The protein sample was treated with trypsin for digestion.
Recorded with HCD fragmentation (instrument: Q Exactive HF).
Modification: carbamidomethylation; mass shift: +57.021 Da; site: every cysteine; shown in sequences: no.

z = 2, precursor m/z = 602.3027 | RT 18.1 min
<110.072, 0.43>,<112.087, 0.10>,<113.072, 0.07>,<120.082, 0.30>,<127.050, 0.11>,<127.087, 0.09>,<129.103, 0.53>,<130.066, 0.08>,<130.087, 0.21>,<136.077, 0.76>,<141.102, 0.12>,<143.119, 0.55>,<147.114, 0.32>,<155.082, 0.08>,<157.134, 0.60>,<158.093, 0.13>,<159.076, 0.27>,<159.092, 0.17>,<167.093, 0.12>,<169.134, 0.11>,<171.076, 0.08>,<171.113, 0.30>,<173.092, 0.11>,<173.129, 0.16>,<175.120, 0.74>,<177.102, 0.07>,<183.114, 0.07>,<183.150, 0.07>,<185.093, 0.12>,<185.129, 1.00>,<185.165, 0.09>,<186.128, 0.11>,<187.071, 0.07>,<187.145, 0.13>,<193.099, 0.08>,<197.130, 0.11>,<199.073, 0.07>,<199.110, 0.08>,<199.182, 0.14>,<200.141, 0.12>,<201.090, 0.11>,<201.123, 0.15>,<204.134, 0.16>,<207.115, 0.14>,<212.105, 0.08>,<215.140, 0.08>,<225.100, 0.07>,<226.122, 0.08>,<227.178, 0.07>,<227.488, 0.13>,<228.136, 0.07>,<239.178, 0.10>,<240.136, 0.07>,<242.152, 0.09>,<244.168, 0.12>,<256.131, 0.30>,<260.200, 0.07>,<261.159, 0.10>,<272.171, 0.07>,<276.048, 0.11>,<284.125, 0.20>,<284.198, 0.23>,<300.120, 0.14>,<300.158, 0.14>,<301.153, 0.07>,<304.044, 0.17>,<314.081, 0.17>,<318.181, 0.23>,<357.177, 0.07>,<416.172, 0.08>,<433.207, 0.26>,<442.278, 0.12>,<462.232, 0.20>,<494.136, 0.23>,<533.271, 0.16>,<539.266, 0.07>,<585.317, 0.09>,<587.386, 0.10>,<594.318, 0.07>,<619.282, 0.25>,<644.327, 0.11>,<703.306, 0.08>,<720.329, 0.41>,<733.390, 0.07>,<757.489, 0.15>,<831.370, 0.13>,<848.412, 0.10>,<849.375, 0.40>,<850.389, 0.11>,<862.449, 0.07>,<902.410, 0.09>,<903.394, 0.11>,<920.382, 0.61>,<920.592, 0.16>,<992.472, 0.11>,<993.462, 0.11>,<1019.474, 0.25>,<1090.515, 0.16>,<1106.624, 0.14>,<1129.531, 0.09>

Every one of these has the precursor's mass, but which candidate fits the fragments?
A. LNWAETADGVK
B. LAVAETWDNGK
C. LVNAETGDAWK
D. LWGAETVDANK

Choose B, LAVAETWDNGK. b and y ions with a match: 3 for A, 12 for B, 2 for C and 3 for D.

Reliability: 99%
Fragment ions: b_2 at 185.13 | a_2 at 157.13 | y_1-H2O at 129.10 | y_6 at 720.33 | y_7 at 849.38 | y_1 at 147.11 | y_4 at 433.21 | y_5 at 619.28 | y_9 at 1019.47 | b_3 at 284.20 | y_3 at 318.18 | y_1-NH3 at 130.09 | W immonium at 159.09 | y_2 at 204.13 | y_10 at 1090.52 | internal VAE at 300.16 | y_7-H2O at 831.37 | y_8-NH3 at 903.39 | internal AVA at 242.15 | b_6 at 585.32 | y_8-H2O at 902.41 | y_4-NH3 at 416.17 | y_6-NH3 at 703.31 | y_3-NH3 at 301.15